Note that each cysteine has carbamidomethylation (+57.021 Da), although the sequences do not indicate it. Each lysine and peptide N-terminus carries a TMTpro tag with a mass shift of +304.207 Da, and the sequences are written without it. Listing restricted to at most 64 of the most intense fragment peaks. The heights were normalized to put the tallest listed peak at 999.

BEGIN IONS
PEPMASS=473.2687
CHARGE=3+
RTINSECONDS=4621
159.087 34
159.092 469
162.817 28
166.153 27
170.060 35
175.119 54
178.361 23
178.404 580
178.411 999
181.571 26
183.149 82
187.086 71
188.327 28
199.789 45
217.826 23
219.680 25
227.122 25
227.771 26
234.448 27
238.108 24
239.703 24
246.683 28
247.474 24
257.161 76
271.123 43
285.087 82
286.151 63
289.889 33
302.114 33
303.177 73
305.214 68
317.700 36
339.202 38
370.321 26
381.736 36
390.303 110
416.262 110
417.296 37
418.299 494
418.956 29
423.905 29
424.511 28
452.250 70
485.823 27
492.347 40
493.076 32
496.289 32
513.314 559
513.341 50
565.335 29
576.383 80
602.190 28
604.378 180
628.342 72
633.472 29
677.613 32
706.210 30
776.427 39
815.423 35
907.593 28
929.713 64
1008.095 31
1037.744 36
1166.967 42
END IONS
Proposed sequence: LWWDPIQR (confidence 0.99)
Modifications: only the fixed ones
Elemental formula: C62[13C]7H101N15[15N]2O15
Calculated mass: 1416.7839 Da
Error: +0.3 ppm
Share of listed intensity explained: 44%
Bond coverage: 7 of 7
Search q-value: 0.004
Protein match: WD repeat and FYVE domain-containing protein 1 (WDFY1, Q8IWB7)
Location: 205-212
Organism: Homo sapiens
Observed mass: 1416.784 Da
Peak identities: 175.12 [y1], 303.18 [y2], 416.26 [y3], 513.31 [y4], 257.16 [y4²⁺], 628.34 [y5], 418.30 [b1], 604.38 [b2], 286.15 [y2-NH3], 496.29 [y4-NH3], 390.30 [a1], 576.38 [a2], 302.11 [WD internal], 339.20 [PIQ internal], 159.09 [immonium W], 305.21 [intact tag]

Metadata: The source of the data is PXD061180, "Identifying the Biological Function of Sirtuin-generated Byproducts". The sample analysed here came from Homo sapiens. Sample conditions: strain: HCT116; material: cell lysate; extract: soluble fraction after 48-58 °C heat gradient; multiplexed treatments: water control, O-acetyl-ADP-ribose, ADP-ribose, nicotinamide, NAD, AMP (1 mM each). Cleavage enzyme: trypsin. Mass spectrometer: Orbitrap Fusion Lumos. Fragmentation method: HCD.